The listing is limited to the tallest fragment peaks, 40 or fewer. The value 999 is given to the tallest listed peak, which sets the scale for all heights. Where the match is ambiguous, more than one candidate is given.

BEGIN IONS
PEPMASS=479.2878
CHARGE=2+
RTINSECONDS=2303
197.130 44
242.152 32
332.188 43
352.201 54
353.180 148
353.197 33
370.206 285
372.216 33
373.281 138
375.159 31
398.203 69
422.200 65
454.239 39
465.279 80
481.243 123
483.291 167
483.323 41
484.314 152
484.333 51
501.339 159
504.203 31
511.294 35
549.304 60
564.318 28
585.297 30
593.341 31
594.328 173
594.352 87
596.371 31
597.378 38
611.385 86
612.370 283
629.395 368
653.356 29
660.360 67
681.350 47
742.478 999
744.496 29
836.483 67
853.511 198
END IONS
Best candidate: GGTLQQLLK (medium, 65%); else GGTQLQLLK (very low, 5%)
These differ by one swap of neighbours.
Observed mass: 956.561 Da
Fragment ions (best match):
y_6 742.478
y_5 629.395
int(LQQ) 370.206
y_5-NH3 612.370
int(LQQL) 483.291
y_4 501.339
y_4-NH3 484.314
y_3 373.281
b_7-NH3 681.350
b_6 585.297

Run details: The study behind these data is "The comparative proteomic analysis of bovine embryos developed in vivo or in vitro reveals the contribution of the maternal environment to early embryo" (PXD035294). The biological material was derived from Bos taurus. The sample: material: pool of 4 embryos; time: 4-6 cell stage. Digest: trypsin. Instrument of acquisition: timsTOF.